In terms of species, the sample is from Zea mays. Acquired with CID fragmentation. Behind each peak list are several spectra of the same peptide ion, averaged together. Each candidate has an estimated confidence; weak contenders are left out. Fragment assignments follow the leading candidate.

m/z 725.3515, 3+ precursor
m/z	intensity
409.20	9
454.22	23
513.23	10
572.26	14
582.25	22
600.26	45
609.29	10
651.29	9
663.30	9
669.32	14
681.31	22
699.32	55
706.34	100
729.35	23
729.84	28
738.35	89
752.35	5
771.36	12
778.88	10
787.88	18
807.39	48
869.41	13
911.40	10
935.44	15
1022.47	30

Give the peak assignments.
454.22  int PDLQ
513.23  int SYYV
572.26  a5
582.25  b5-H2O
600.26  b5
609.29  y5
663.30  y17^3+
669.32  int PDLQSQ
681.31  b6-H2O
699.32  b6
706.34  y6
729.35  y13-H2O^2+
729.84  y13-H2O^2+ isotope
738.35  y13^2+
778.88  y14-H2O^2+
787.88  y14^2+
807.39  y7
869.41  y15^2+
911.40  b8
935.44  y8
1022.47  y9

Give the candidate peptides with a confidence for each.
VSSYYVPDLQSQTPFSEAR, probability 0.99